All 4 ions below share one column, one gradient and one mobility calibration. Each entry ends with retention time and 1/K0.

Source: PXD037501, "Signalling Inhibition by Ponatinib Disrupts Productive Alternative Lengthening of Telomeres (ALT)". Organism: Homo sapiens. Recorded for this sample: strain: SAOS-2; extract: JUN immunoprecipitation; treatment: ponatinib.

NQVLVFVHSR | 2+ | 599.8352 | 31.2 min | 0.894
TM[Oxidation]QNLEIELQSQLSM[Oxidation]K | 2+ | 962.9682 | 59.9 min | 1.096
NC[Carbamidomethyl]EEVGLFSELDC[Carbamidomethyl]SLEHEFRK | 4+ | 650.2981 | 77.7 min | 0.836
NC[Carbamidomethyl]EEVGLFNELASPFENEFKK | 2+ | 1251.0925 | 81.2 min | 1.318